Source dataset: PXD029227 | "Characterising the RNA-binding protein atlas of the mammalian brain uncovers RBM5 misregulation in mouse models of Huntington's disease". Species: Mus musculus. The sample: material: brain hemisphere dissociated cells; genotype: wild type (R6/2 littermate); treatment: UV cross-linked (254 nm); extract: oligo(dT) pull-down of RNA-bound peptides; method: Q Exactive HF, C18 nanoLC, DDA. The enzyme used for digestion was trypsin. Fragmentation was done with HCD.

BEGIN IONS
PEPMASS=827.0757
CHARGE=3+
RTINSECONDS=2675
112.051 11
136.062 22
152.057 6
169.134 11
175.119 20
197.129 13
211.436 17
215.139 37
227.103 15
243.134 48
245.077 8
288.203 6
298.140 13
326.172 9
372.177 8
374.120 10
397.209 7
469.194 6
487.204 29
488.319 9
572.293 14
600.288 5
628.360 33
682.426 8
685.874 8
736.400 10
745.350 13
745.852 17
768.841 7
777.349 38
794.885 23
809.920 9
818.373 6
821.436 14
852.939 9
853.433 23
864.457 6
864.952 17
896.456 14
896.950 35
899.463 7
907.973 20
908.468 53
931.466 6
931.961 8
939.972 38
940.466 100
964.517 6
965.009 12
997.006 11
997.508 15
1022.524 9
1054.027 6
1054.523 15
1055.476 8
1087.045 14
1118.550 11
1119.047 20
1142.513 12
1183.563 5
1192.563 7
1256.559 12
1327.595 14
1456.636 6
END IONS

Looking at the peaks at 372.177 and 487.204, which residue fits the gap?
Subtraction gives 115.027, which matches the residue mass of aspartate (D) (115.027).

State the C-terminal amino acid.
Arginine [R].

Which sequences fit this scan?
LEEDISSSM(ox)TN(deam)STAASRPPVTLR (0.98)

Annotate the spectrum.
175.12 y1 | 288.20 y2 | 488.32 y4 | 682.43 y6 | 628.36 y12^2+ | 685.87 y13^2+ | 736.40 y14^2+ | 809.92 y15^2+ | 853.43 y16^2+ | 896.95 y17^2+ | 940.47 y18^2+ | 997.01 y19^2+ | 1054.52 y20^2+ | 1119.05 y21^2+ | 1183.56 y22^2+ | 243.13 b2 | 372.18 b3 | 487.20 b4 | 600.29 b5 | 821.44 y16-CH4SO^2+ | 864.95 y17-CH4SO^2+ | 908.47 y18-CH4SO^2+ | 931.47 y18-H2O^2+ | 965.01 y19-CH4SO^2+ | 1022.52 y20-CH4SO^2+ | 1087.05 y21-CH4SO^2+ | 469.19 b4-H2O | 215.14 a2 | 572.29 a5 | 169.13 int PV-CO | 197.13 int PV | 245.08 int ED | 374.12 int EED | 931.96 y18-H2O^2+ isotope | 997.51 y19^2+ isotope

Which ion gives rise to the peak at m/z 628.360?
m/z 628.360: y12^2+, the last 12 residues (STAASRPPVTLR), charge 2+.

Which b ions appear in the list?
b2, b3, b4 and b5.

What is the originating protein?
Poly(rC)-binding protein 2 (Pcbp2, Q61990), residues 79 to 101.